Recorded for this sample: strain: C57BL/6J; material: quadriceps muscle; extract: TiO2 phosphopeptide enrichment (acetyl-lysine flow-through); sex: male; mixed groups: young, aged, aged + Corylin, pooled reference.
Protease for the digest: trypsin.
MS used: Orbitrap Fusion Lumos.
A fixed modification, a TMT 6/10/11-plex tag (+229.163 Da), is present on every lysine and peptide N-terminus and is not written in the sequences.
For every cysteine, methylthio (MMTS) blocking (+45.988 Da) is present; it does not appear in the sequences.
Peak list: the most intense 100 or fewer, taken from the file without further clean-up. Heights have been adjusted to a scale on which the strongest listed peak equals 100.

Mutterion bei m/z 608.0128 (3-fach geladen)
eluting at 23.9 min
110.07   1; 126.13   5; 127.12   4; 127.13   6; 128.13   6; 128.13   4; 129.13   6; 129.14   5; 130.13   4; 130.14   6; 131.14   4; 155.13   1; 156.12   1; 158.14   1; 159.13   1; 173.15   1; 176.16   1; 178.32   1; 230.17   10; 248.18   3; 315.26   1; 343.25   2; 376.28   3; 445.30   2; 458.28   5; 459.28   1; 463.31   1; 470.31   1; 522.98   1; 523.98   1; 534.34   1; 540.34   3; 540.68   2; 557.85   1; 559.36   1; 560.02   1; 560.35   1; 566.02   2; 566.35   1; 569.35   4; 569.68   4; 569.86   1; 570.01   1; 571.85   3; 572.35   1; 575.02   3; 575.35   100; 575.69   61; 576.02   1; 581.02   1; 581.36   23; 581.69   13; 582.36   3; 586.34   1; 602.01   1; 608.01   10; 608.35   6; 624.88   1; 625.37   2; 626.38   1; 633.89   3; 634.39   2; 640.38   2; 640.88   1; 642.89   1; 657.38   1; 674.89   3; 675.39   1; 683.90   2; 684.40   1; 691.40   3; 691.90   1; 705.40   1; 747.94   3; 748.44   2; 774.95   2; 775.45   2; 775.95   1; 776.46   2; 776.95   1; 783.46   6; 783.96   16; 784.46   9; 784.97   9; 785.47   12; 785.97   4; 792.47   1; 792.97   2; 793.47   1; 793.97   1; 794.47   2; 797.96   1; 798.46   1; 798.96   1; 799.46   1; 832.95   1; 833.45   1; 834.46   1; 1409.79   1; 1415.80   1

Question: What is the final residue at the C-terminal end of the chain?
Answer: The residue is lysine (K).

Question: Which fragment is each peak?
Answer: 376.28 = y1, 343.25 = b1, 458.28 = b2, 586.34 = b3, 657.38 = b4, 571.85 = b6²⁺, 640.38 = b7²⁺, 445.30 = y2-H3PO4, 470.31 = y4-H3PO4²⁺, 534.34 = y5-H3PO4²⁺, 569.86 = y6-H3PO4²⁺, 633.89 = y7-H3PO4²⁺, 691.40 = y8-H3PO4²⁺, 674.89 = b8-H3PO4²⁺, 315.26 = a1, 575.35 = precursor-H3PO4³⁺, 602.01 = precursor-H2O³⁺, 608.01 = precursor³⁺, 110.07 = H immonium, 230.17 = cleaved tag, 126.13 = reporter, 127.12 = reporter, 127.13 = reporter, 128.13 = reporter, 128.13 = reporter, 129.13 = reporter, 129.14 = reporter, 130.13 = reporter, 130.14 = reporter, 131.14 = reporter, 459.28 = b2 13C, 572.35 = b6²⁺ 13C, 575.69 = precursor-H3PO4³⁺ 13C, 576.02 = precursor-H3PO4³⁺ 13C2, 608.35 = precursor³⁺ 13C, 634.39 = y7-H3PO4²⁺ 13C, 640.88 = b7²⁺ 13C, 675.39 = b8-H3PO4²⁺ 13C, 691.90 = y8-H3PO4²⁺ 13C

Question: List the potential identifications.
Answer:
1) IDQAQKHS(+79.97)K (almost certain, 99%)

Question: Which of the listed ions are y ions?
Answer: y1.

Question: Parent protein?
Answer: Troponin T, fast skeletal muscle (Tnnt3, Q9QZ47), residues 249 to 257.

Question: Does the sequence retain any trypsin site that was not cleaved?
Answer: 1 (after K6).

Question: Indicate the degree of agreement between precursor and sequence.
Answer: Calc. m/z 608.0112, error +2.6 ppm.